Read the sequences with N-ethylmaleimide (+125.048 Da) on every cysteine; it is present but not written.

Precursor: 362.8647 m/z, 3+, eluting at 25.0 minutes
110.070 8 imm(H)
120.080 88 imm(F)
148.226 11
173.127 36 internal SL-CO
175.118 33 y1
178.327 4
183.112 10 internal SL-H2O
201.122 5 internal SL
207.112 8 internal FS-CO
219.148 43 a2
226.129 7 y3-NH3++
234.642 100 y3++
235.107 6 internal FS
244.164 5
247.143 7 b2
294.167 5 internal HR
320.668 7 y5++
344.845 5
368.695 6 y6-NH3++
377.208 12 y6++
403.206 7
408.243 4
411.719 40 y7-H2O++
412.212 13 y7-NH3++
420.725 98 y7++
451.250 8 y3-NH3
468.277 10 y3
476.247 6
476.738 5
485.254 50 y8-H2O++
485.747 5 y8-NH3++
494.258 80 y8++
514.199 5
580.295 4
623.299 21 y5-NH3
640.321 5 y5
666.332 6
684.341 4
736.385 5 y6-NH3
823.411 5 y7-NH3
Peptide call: VFSLGDHRR
Posterior probability: 99%
Competing matches: none found
Molecular formula: C47H75N17O13
Theoretical neutral mass: 1085.5730 Da
Neutral mass: 1085.572 Da

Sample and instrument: Species in the dataset: Yarrowia lipolytica and Rhodotorula toruloides. Sample details: strain: IFO0880; material: cells; method: label-free data-dependent acquisition, Orbitrap Fusion Lumos. Enzymatic digestion was performed using trypsin. Fragmentation type: HCD.